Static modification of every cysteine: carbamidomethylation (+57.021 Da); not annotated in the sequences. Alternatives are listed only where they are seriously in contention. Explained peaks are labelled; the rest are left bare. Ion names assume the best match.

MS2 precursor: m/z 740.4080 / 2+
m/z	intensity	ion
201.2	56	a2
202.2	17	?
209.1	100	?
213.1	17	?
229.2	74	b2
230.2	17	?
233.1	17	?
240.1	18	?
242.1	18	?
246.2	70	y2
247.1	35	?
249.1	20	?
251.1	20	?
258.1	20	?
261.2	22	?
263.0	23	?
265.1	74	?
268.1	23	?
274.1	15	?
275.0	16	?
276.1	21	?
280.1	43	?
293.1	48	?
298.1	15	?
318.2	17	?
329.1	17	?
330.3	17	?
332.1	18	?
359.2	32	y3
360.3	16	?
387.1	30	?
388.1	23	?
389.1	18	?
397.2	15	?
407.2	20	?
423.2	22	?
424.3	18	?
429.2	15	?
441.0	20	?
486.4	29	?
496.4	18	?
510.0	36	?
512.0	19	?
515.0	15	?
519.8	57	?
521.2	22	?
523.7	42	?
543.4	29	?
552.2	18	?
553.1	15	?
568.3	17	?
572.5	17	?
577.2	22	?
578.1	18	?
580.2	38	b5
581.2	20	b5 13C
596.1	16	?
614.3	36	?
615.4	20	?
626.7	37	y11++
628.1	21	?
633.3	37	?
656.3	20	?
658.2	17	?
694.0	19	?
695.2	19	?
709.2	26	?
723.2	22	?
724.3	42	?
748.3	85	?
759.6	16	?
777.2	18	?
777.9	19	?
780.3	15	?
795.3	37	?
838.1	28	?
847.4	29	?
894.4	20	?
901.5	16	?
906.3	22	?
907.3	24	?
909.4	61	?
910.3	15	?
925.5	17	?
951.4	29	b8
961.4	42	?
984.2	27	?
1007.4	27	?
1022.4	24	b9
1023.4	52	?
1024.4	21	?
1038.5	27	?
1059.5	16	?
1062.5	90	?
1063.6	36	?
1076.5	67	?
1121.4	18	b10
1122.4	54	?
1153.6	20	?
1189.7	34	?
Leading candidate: DLVDHLEEAVLVK
Match confidence: 90%
Calculated monoisotopic mass: 1478.7981 Da | Intensity explained: 14% | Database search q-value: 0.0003 | Taxon: Bacillus subtilis | Precursor neutral mass: 1478.801 Da | Residues whose order the peaks leave open: D1-L2, V3-H5, L6-E8, V12-K13

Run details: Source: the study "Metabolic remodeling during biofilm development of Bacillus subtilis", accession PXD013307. Species of origin: Bacillus subtilis subsp. subtilis NCIB 3610 = ATCC 6051 = DSM 10. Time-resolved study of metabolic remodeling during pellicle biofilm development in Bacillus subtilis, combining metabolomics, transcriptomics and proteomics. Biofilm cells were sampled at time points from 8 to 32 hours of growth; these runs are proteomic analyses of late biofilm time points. Conditions of this sample: strain: NCIB 3610; material: pellicle biofilm cells; time: 32 h. The proteins had been digested by trypsin. Fragmentation = HCD. Fragment tolerance: 0.5 m/z.